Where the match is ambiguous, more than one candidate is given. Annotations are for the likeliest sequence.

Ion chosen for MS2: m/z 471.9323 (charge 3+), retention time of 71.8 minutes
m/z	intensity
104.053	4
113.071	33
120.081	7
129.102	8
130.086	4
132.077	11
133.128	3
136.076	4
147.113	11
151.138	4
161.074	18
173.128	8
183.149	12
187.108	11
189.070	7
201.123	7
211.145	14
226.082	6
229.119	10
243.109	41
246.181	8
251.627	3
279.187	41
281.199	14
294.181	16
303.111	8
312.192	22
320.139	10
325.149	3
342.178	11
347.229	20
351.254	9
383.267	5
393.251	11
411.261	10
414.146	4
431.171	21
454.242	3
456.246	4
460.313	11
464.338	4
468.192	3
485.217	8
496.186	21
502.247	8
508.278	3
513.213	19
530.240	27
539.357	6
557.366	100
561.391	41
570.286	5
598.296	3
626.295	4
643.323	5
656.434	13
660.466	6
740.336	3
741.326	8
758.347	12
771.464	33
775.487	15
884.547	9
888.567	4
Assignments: y1 (147.113), y2 (246.181), y3 (347.229), y4 (460.313), y5 (557.366), y5^2+ (279.187), y6 (656.434), y7 (771.464), y8 (884.547), b2 (189.070), b3 (303.111), b4 (431.171), b5 (530.240), b6 (643.323), b7 (758.347), y1-H2O (129.102), y1-NH3 (130.086), y5-H2O (539.357), b4-NH3 (414.146), b5-NH3 (513.213), b6-NH3 (626.295), b7-H2O (740.336), b7-NH3 (741.326), a2 (161.074), a5 (502.247), internal-TV-CO (173.128), internal-PL-CO (183.149), internal-TV (201.123), internal-PL (211.145), internal-LD (229.119), internal-NQ (243.109), internal-PLT-H2O (294.181), internal-PLT (312.192), internal-NQV (342.178), internal-VPLT (411.261), internal-QVLD (456.246), Imm-M (104.053)
What it could be:
  GMNQVLDVPLTVK, probability 0.99
Theoretical neutral mass: 1412.7697 Da | Error: +3.8 ppm | Intensity explained: 69% | Bonds covered: 11 of 12 | Protein: tRNA-dihydrouridine(47) synthase [NAD(P)(+)]-like (DUS3L, Q96G46) | Residues: 423-435 | Observed mass: 1412.775 Da

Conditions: Sample: Homo sapiens. Sample details: extract: whole proteome; method: triplex SILAC (light/medium/heavy), basic reversed-phase fractionation, Q Exactive; silac mix: light DMSO, medium lenalidomide 1 uM, heavy lenalidomide 10 uM; fraction: 11. Digest: trypsin. The data were collected using HCD fragmentation.